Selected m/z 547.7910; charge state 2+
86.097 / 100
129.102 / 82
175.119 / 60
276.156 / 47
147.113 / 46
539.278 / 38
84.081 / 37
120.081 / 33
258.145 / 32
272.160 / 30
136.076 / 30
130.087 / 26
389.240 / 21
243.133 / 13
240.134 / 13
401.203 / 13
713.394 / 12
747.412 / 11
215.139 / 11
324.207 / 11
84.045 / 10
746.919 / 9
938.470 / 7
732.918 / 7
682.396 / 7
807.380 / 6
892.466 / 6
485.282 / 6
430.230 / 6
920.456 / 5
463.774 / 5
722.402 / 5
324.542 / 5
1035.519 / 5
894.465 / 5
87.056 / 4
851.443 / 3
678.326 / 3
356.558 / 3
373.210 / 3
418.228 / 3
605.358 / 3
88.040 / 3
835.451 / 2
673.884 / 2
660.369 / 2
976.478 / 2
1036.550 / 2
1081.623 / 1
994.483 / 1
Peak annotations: y1 +R = 175.12, y5 = 722.40, y6 +E = 851.44, y7 +S = 938.47, b6 = 807.38, b7 +L = 920.46, a7 = 892.47, precursor-NH3²⁺ = 539.28, imm E-H2O = 84.05, imm L/I = 86.10, imm F = 120.08
Best hit: RSEFWTLR
Est. probability: 95%
Chemical formula: C50H75N15O13 | Theoretical neutral mass: 1093.5669 Da | Precursor error: +0.5 ppm | Share of listed intensity explained: 35% | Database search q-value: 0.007 | From protein: Tripartite motif-containing protein 6 (Trim6, Q8BGE7) | Organism: Mus musculus | Observed mass: 1093.567 Da | Order not shown by the fragments: F4-T6

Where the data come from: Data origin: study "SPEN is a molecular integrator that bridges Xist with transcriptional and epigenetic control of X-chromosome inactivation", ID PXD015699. The sample was prepared from Mus musculus. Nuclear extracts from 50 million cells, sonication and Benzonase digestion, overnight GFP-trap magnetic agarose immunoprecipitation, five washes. Sample details: material: nuclear extract; extract: GFP-trap immunoprecipitate. The sample was digested using trypsin. Setup: Q Exactive HF-X, HCD.